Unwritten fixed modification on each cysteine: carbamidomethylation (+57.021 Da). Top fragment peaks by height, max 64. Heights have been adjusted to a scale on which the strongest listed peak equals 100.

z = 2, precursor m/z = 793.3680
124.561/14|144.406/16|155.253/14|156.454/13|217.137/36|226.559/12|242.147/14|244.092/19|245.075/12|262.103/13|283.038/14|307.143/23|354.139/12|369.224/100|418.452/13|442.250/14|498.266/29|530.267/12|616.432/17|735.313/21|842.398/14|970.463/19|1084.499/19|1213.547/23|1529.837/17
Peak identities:
369.224: y3
498.266: y4
842.398: y7
970.463: y8
1084.499: y9
1213.547: y10
217.137: a2
242.147: internal LQ
244.092: internal EN
245.075: internal DE
Call: MLQENQQTDEPPR
Est. probability: 99%
PTMs: none
Bond coverage: 6 of 12
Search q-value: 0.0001
Protein: PDZ and LIM domain 1 (elfin) (PDLIM1, A0A671XU00)
Protein positions: 195-207
Protein's organism: Sparus aurata
Observed mass: 1584.721 Da
Residues the ladder does not order: M1-Q3, Q7-D9, P11-R13

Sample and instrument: Origin (species): Sparus aurata. Sample conditions: material: liver; trial: overcrowding; time: 54 days. The proteins underwent trypsin digestion. Source instrument: Q Exactive.